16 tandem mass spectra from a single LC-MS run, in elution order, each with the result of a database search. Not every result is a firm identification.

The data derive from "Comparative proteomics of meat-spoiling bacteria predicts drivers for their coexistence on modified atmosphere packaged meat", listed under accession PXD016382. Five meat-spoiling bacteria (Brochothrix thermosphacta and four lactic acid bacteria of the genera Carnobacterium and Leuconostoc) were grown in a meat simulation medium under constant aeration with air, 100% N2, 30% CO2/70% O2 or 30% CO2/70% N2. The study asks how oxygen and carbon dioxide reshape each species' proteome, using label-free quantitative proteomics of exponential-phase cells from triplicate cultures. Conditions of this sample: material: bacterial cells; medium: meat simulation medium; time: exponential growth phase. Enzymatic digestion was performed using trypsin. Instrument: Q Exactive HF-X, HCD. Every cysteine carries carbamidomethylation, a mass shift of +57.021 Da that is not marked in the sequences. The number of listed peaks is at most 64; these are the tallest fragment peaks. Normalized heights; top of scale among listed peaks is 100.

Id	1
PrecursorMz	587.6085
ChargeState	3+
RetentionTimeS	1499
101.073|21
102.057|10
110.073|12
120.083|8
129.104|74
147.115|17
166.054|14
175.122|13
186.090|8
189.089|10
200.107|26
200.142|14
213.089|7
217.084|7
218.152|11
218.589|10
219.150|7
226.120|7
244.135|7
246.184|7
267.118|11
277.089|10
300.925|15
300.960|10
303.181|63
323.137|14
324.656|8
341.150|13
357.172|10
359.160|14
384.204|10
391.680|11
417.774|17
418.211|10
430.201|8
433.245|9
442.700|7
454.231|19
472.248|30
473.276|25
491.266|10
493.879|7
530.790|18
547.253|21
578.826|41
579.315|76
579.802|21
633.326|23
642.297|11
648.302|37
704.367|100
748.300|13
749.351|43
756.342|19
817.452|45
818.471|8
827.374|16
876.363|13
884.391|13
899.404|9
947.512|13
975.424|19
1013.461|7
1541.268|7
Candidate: FVHEENAGQTTEDQR
Confidence: high
Matched intensity: 28% | Protein: Helicase-exonuclease AddAB subunit AddB (addB, A0AAW9K0A0)
Peaks accounted for: 175.12: y1, 303.18: y2, 418.21: y3, 547.25: y4, 648.30: y5, 324.66: y5²⁺, 749.35: y6, 384.20: b3, 642.30: b5, 756.34: b6, 827.37: b7, 884.39: b8, 442.70: b8²⁺, 430.20: y7-H2O²⁺, 219.15: a2, 101.07: Imm-Q, 102.06: Imm-E, 110.07: Imm-H, 120.08: Imm-F

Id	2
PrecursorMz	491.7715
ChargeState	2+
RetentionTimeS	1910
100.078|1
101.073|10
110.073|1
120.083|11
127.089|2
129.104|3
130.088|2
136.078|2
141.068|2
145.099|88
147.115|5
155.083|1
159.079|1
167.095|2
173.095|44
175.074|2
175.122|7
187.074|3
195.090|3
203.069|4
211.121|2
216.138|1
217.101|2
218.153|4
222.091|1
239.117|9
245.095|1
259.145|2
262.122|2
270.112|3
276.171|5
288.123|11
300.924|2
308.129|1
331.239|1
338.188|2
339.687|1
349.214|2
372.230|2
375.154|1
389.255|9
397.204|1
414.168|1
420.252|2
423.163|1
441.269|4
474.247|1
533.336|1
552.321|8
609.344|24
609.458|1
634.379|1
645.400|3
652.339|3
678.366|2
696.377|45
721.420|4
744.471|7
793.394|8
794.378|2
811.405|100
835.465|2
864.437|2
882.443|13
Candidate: FNSTIATTK
Confidence: fairly high
Matched intensity: 7% | Protein: HDIG domain-containing protein (RAK27_04860, A0AAW9JTQ0)
Peaks accounted for: 147.12: y1, 349.21: y3, 420.25: y4, 533.34: y5, 721.42: y7, 835.47: y8, 262.12: b2, 129.10: y1-H2O, 130.09: y1-NH3, 245.10: b2-NH3, 120.08: Imm-F
Another precursor seems to contribute: TADSGYLTR (2+, m/z 492.25): 173.10: b2, 175.12: y1, 276.17: y2, 288.12: b3, 375.15: b4, 389.26: y3, 552.32: y4, 609.34: y5, 696.38: y6, 811.41: y7, 882.44: y8

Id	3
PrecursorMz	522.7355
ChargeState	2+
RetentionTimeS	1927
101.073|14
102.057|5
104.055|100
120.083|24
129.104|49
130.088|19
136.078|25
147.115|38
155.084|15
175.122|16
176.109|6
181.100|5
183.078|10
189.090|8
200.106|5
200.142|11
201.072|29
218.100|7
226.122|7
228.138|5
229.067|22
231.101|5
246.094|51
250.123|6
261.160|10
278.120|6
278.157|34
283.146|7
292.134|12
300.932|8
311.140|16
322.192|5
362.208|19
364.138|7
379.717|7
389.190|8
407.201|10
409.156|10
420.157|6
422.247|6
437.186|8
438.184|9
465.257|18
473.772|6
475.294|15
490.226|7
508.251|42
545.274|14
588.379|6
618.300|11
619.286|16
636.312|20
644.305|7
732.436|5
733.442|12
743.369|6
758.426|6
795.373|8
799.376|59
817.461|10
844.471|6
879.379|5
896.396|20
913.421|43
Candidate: MNYQTEMK
Confidence: high
Matched intensity: 61% | Protein: Rhomboid family intramembrane serine protease (RAK27_06265, A0AAW9JXM3)
Peaks accounted for: 147.12: y1, 278.16: y2, 407.20: y3, 508.25: y4, 636.31: y5, 799.38: y6, 913.42: y7, 246.09: b2, 409.16: b3, 129.10: y1-H2O, 130.09: y1-NH3, 389.19: y3-H2O, 618.30: y5-H2O, 619.29: y5-NH3, 896.40: y7-NH3, 229.07: b2-NH3, 218.10: a2, 231.10: int TE, 292.13: int YQ, 101.07: Imm-Q, 102.06: Imm-E, 104.06: Imm-M, 136.08: Imm-Y

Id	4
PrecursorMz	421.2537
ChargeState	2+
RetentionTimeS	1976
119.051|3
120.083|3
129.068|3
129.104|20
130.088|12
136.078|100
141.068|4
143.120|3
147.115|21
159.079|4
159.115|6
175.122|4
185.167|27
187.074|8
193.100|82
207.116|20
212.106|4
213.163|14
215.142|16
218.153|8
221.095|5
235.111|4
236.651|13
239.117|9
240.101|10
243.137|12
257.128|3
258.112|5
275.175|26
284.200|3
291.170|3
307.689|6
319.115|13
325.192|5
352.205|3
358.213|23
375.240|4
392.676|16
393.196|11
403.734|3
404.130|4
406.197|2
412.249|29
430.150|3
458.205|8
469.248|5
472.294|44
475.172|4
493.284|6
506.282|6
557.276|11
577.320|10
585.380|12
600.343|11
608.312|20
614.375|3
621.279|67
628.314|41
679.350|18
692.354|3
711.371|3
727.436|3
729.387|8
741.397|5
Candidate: QQIPLSR
Confidence: high
Matched intensity: 18% | Protein: 3-oxoacyl-[acyl-carrier-protein] reductase (fabG, A0AAW9JX69)
Peaks accounted for: 175.12: y1, 375.24: y3, 472.29: y4, 236.65: y4²⁺, 585.38: y5, 257.13: b2, 358.21: y3-NH3, 239.12: b2-H2O, 240.10: b2-NH3, 352.21: b3-H2O, 412.25: precursor-H2O²⁺
Another precursor seems to contribute: YADAFGAK (2+, m/z 421.71): 147.12: y1, 218.15: y2, 235.11: b2, 275.18: y3, 493.28: y5, 608.31: y6, 679.35: y7

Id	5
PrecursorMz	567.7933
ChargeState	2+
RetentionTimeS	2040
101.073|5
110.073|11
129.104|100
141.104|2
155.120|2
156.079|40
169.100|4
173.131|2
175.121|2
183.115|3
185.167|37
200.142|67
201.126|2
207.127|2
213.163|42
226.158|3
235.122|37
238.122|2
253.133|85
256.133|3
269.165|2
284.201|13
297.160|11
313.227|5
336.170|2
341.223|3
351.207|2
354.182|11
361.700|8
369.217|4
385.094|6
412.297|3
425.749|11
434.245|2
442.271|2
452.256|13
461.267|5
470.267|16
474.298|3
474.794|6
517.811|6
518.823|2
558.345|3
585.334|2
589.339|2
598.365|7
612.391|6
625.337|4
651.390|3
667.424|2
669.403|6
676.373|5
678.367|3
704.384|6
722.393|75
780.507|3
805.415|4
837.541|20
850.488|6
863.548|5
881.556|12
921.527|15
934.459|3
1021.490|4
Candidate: LSEESAETLR
Confidence: fairly high
Matched intensity: 3% | Protein: S-adenosylmethionine:tRNA ribosyltransferase-isomerase (queA, A0AAW9K4V4)
Peaks accounted for: 175.12: y1, 589.34: y5, 676.37: y6, 805.42: y7, 934.46: y8, 1021.49: y9, 201.13: b2, 183.12: b2-H2O, 173.13: a2

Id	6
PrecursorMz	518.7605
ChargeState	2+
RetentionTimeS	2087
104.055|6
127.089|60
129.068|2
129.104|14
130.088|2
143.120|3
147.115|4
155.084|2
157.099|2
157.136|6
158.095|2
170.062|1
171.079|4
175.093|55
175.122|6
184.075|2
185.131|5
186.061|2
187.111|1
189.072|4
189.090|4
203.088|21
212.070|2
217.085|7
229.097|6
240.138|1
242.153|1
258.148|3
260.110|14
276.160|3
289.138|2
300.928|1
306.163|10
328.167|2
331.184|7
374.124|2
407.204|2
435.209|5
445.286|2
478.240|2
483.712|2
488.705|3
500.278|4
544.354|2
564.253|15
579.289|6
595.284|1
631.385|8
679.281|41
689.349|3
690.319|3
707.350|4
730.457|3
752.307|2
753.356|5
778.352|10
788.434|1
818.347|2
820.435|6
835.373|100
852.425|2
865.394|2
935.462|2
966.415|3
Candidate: TDLQTAMEK
Confidence: fairly high
Matched intensity: 13% | Protein: DUF4430 domain-containing protein (RAK27_03990, A0AAW9JWC7)
Peaks accounted for: 147.12: y1, 276.16: y2, 407.20: y3, 478.24: y4, 579.29: y5, 707.35: y6, 820.44: y7, 935.46: y8, 217.09: b2, 129.10: y1-H2O, 130.09: y1-NH3, 258.15: y2-H2O, 690.32: y6-NH3, 189.09: a2, 104.06: Imm-M
Another precursor seems to contribute: AMGVDEEMR (2+, m/z 519.23): 175.12: y1, 203.09: b2, 260.11: b3, 306.16: y2, 435.21: y3, 564.25: y4, 679.28: y5, 778.35: y6, 835.37: y7, 966.42: y8

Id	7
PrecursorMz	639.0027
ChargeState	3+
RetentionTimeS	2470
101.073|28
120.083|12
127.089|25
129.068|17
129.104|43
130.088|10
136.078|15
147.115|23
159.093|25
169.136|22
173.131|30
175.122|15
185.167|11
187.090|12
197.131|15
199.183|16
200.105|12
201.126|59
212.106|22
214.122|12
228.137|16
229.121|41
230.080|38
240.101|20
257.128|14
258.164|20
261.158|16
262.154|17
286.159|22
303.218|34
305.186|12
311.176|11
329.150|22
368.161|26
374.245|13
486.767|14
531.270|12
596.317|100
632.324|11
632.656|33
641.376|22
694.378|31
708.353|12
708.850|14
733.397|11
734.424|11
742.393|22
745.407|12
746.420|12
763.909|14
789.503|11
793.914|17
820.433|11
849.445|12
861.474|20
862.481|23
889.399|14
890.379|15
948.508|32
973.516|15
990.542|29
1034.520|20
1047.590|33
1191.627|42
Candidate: ADLNNPVPNYAQVTDKR
Confidence: fairly high
Matched intensity: 22%
Peaks accounted for: 175.12: y1, 303.22: y2, 746.42: y6, 1191.63: y10, 596.32: y10²⁺, 694.38: y12²⁺, 742.39: y13-H2O²⁺, 101.07: Imm-Q, 136.08: Imm-Y

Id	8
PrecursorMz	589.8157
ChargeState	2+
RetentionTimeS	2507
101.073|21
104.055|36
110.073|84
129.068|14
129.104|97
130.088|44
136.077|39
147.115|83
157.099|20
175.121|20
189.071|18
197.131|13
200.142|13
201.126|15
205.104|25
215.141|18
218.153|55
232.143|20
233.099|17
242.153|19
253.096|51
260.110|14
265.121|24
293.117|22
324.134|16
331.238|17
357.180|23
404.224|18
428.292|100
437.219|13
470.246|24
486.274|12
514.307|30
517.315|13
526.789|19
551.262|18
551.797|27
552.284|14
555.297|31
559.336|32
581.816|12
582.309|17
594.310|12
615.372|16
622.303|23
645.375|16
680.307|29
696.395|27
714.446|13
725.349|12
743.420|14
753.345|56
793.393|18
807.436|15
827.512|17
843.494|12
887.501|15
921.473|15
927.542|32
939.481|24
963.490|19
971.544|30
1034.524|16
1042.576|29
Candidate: HDAIIDIPER
Confidence: medium
Peaks accounted for: 175.12: y1, 514.31: y4, 253.10: b2, 324.13: b3, 437.22: b4, 110.07: Imm-H

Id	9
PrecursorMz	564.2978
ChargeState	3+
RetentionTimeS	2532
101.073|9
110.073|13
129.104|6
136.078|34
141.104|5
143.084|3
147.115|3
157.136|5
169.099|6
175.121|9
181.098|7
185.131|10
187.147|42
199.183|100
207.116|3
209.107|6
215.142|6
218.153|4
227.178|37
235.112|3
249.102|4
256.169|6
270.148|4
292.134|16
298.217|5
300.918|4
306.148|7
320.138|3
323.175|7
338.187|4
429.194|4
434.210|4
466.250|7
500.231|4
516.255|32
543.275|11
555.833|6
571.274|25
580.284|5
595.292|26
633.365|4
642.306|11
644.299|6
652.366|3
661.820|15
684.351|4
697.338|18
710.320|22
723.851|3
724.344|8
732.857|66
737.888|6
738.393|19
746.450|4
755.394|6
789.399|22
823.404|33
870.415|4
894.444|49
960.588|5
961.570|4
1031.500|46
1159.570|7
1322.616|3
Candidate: ILAAYQHAIDEQYR
Confidence: high
Matched intensity: 74% | Protein: S-adenosylmethionine:tRNA ribosyltransferase-isomerase (queA, A0AAW9K4V4)
Peaks accounted for: 175.12: y1, 338.19: y2, 466.25: y3, 595.29: y4, 710.32: y5, 823.40: y6, 894.44: y7, 1031.50: y8, 516.26: y8²⁺, 1159.57: y9, 580.28: y9²⁺, 661.82: y10²⁺, 697.34: y11²⁺, 732.86: y12²⁺, 789.40: y13²⁺, 227.18: b2, 298.22: b3, 723.85: y12-H2O²⁺, 724.34: y12-NH3²⁺, 199.18: a2, 143.08: int AA, 157.14: int LA-CO, 185.13: int LA, 207.12: int AY-CO, 209.11: int HA, 235.11: int AY, 256.17: int LAA, 292.13: int YQ, 306.15: int AAY, 429.19: int YQH, 434.21: int AAYQ, 500.23: int AYQH, 101.07: Imm-Q, 110.07: Imm-H, 136.08: Imm-Y

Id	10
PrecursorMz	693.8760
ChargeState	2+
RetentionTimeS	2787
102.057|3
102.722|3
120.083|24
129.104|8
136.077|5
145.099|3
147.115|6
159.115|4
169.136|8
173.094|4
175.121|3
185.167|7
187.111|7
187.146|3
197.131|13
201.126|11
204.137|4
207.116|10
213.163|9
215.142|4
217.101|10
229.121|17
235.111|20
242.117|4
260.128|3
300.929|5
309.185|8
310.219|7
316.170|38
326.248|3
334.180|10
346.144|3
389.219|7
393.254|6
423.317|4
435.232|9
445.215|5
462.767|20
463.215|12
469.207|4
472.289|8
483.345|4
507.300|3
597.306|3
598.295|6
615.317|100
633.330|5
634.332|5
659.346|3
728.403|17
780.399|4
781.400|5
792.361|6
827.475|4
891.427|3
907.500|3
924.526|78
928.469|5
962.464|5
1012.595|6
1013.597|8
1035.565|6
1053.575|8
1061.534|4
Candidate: FSVEPVIPENQK
Confidence: high
Matched intensity: 73%
Peaks accounted for: 147.12: y1, 389.22: y3, 615.32: y5, 728.40: y6, 827.48: y7, 924.53: y8, 462.77: y8²⁺, 1053.58: y9, 235.11: b2, 334.18: b3, 659.35: b6, 129.10: y1-H2O, 597.31: y5-H2O, 598.30: y5-NH3, 907.50: y8-NH3, 1035.57: y9-H2O, 217.10: b2-H2O, 316.17: b3-H2O, 445.22: b4-H2O, 207.12: a2, 159.12: int SV-CO, 169.14: int PV-CO, 187.11: int SV, 197.13: int PV, 201.13: int VE-CO, 229.12: int VE, 310.22: int PVI, 469.21: int PENQ, 102.06: Imm-E, 120.08: Imm-F
Another precursor seems to contribute: LVIVAVDASENTR (2+, m/z 693.89): 175.12: y1, 213.16: b2, 326.25: b3, 792.36: y7, 891.43: y8, 962.46: y9, 1061.53: y10

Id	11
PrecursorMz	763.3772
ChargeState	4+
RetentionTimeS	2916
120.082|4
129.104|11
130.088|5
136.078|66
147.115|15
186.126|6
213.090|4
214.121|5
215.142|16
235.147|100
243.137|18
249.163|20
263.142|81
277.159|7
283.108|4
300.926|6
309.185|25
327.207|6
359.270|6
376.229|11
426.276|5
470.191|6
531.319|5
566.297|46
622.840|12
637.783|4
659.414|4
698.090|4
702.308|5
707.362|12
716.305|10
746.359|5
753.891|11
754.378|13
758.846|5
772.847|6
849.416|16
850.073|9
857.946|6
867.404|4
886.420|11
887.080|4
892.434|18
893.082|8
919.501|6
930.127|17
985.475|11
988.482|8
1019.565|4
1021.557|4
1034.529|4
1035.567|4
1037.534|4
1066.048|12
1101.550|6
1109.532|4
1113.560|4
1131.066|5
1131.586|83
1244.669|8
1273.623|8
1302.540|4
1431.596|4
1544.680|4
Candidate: VYIEGNDEGTEEKDNILPDMEKGDLVK
Confidence: high
Matched intensity: 72% | Protein: DNA topoisomerase 1 (topA, A0AAW9K402)
Peaks accounted for: 147.12: y1, 359.27: y3, 531.32: y5, 659.41: y6, 919.50: y8, 1034.53: y9, 1131.59: y10, 566.30: y10²⁺, 1244.67: y11, 622.84: y11²⁺, 1037.53: y18²⁺, 1066.05: y19²⁺, 1273.62: y23²⁺, 849.42: y23³⁺, 892.43: y24³⁺, 930.13: y25³⁺, 263.14: b2, 376.23: b3, 129.10: y1-H2O, 130.09: y1-NH3, 1113.56: y10-H2O, 235.15: a2, 186.13: int KG, 213.09: int PD, 215.14: int IE-CO, 243.14: int IE, 249.16: int YI-CO, 277.16: int YI, 136.08: Imm-Y

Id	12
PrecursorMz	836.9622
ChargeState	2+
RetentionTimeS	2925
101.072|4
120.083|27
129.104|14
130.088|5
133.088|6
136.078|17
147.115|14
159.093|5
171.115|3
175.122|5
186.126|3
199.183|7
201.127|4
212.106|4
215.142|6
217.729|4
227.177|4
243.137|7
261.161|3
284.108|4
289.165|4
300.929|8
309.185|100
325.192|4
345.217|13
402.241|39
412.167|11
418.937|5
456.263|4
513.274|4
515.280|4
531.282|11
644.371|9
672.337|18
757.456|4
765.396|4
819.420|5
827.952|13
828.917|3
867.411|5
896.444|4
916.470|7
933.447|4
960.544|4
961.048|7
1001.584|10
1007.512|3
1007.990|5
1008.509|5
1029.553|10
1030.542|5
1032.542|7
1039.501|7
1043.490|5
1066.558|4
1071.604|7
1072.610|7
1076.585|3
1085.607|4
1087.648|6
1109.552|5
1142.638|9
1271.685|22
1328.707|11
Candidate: ARVETDMILLEGPTK
Confidence: high
Matched intensity: 38% | Protein: UDP-N-acetylglucosamine 1-carboxyvinyltransferase (murA, A0AAW9K6L0)
Peaks accounted for: 147.12: y1, 345.22: y3, 402.24: y4, 531.28: y5, 644.37: y6, 757.46: y7, 1001.58: y9, 456.26: b4, 672.34: b6, 916.47: b8, 1029.55: b9, 515.28: b9²⁺, 1142.64: b10, 1271.69: b11, 1328.71: b12, 129.10: y1-H2O, 130.09: y1-NH3, 513.27: y5-H2O, 827.95: precursor-H2O²⁺

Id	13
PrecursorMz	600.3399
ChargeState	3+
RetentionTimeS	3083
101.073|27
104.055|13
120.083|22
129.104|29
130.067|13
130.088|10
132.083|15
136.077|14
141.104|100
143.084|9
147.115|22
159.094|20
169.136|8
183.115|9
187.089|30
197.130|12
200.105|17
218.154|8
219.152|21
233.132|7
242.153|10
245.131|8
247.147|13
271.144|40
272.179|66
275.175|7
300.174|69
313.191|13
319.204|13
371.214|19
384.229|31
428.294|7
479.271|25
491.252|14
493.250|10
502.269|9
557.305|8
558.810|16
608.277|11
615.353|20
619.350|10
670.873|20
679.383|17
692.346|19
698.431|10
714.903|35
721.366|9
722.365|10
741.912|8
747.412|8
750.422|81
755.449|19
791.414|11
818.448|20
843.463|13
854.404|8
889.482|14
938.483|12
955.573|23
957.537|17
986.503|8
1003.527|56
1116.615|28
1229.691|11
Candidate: LWAAQLINAAQKGDTAK
Confidence: high
Matched intensity: 62% | Protein: Extracellular electron transfer flavoprotein PplA (pplA, A0AAW9K6Z1)
Peaks accounted for: 147.12: y1, 218.15: y2, 319.20: y3, 491.25: y5, 619.35: y6, 747.41: y7, 818.45: y8, 889.48: y9, 1003.53: y10, 502.27: y10²⁺, 1116.62: y11, 558.81: y11²⁺, 1229.69: y12, 615.35: y12²⁺, 679.38: y13²⁺, 714.90: y14²⁺, 750.42: y15²⁺, 843.46: y16²⁺, 300.17: b2, 371.21: b3, 129.10: y1-H2O, 130.09: y1-NH3, 986.50: y10-NH3, 670.87: y13-NH3²⁺, 741.91: y15-NH3²⁺, 272.18: a2, 143.08: int AA, 200.11: int AQ, 242.15: int QL, 271.14: int AAQ, 313.19: int AQL, 384.23: int AAQL, 101.07: Imm-Q, 159.09: Imm-W

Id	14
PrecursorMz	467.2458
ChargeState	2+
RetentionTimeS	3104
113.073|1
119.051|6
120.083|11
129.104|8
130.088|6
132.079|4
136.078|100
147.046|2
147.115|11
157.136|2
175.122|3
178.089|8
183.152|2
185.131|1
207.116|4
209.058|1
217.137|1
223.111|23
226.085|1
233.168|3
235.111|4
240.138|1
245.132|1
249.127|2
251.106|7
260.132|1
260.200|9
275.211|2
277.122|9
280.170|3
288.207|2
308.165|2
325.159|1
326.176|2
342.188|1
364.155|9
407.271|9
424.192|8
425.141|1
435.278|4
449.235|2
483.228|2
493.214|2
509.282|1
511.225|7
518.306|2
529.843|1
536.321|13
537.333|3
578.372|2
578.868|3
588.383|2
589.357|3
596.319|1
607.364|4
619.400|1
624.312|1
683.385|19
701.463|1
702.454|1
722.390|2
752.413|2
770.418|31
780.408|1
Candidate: YSFEFIK
Confidence: high
Matched intensity: 73%
Peaks accounted for: 147.12: y1, 260.20: y2, 407.27: y3, 683.39: y5, 770.42: y6, 251.11: b2, 129.10: y1-H2O, 130.09: y1-NH3, 518.31: y4-H2O, 752.41: y6-H2O, 223.11: a2, 207.12: int SF-CO, 235.11: int SF, 249.13: int FE-CO, 277.12: int FE, 364.16: int SFE, 424.19: int FEF, 511.23: int SFEF, 120.08: Imm-F, 136.08: Imm-Y

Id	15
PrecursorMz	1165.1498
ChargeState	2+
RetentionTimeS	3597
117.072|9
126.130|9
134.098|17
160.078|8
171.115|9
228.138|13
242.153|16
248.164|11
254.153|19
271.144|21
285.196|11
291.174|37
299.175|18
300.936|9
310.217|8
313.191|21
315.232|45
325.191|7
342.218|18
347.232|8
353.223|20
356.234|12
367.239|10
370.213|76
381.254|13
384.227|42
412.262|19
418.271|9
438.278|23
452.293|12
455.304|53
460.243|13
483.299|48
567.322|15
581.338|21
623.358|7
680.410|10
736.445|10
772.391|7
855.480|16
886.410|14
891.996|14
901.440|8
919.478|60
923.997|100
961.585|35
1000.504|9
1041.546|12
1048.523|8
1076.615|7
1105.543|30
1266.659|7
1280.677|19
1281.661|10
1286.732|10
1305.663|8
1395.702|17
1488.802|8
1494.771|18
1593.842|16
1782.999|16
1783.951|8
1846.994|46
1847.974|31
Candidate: AVAAGIPGVVVDGM[Oxidation]DPLAVYAVTK
Confidence: high
Matched intensity: 57% | Protein: Pyruvate dehydrogenase E1 component subunit alpha (pdhA, A0AAW9K911)
Peaks accounted for: 248.16: y2, 347.23: y3, 418.27: y4, 581.34: y5, 680.41: y6, 961.59: y9, 1076.62: y10, 1280.68: y12, 1395.70: y13, 1494.77: y14, 1593.84: y15, 1846.99: y18, 924.00: y18²⁺, 171.12: b2, 242.15: b3, 313.19: b4, 370.21: b5, 483.30: b6, 736.45: b9, 1783.00: y18-CH4SO, 892.00: y18-CH4SO²⁺, 285.20: a4, 342.22: a5, 455.30: a6, 254.15: int PGV, 299.18: int VAAG, 325.19: int GIPG, 353.22: int PGVV, 367.24: int IPGV, 381.25: int PLAV, 452.29: int PGVVV, 567.32: int PGVVVD

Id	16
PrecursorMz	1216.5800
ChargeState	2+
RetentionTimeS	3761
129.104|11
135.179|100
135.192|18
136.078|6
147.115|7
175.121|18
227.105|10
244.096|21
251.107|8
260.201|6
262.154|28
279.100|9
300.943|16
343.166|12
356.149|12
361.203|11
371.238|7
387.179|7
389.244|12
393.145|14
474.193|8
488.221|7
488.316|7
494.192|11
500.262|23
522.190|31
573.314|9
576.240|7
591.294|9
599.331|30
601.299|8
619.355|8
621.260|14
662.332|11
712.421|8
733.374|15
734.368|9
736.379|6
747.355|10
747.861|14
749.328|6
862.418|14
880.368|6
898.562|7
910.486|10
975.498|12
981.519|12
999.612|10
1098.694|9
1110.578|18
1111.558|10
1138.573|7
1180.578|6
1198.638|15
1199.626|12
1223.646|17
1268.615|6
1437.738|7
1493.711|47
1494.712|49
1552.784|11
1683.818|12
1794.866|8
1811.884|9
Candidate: DYNEVQMDDVIEAYQMVEIK
Confidence: fairly high
Matched intensity: 32% | Protein: Translation initiation factor IF-2 (infB, A0AAW9JZQ6)
Peaks accounted for: 147.12: y1, 260.20: y2, 389.24: y3, 488.32: y4, 619.36: y5, 910.49: y7, 981.52: y8, 1110.58: y9, 1223.65: y10, 1437.74: y12, 1552.78: y13, 1683.82: y14, 1811.88: y15, 279.10: b2, 393.15: b3, 522.19: b4, 621.26: b5, 749.33: b6, 880.37: b7, 129.10: y1-H2O, 371.24: y3-H2O, 1794.87: y15-NH3, 251.11: a2, 494.19: a4, 343.17: int NEV, 488.22: int EVQM, 136.08: Imm-Y
Another precursor seems to contribute: MKAEIYTNDLGTDIQETDIPEEYLEAATEWR (3+, m/z 1215.58): 175.12: y1, 361.20: y2, 573.31: b5, 591.29: y4, 662.33: y5, 733.37: y6, 736.38: b6, 862.42: y7, 975.50: y8, 1138.57: y9, 1493.71: y12